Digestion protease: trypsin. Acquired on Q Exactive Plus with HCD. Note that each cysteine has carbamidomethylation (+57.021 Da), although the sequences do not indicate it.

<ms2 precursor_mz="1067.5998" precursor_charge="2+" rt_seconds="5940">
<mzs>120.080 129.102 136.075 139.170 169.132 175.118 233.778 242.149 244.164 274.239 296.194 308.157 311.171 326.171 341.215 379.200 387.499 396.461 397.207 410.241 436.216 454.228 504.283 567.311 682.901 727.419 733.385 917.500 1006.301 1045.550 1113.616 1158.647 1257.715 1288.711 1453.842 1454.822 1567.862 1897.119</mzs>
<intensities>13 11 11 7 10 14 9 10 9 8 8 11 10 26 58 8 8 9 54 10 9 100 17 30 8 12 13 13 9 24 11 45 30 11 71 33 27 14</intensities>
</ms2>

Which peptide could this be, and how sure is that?
#1 (pyro)-QTLAGLNPVVIQALTQYPPK (firm)

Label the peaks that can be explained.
{"129.102": "y1-H2O", "136.075": "Imm-Y", "242.149": "internal IQ", "244.164": "y2", "296.194": "internal PVV", "308.157": "b3-H2O", "311.171": "internal NPV", "326.171": "b3", "341.215": "y3", "379.200": "b4-H2O", "397.207": "b4", "410.241": "internal NPVV", "436.216": "b5-H2O", "454.228": "b5", "504.283": "y4", "567.311": "b6", "727.419": "y13++", "733.385": "y6", "917.500": "y8", "1045.550": "y9", "1158.647": "y10", "1257.715": "y11", "1288.711": "b13", "1453.842": "y13", "1567.862": "y14"}

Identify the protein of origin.
Lipoxygenase (AXG93_223s1240, A0A176W5H8), residues 477 to 496 (shared; other genes: 1).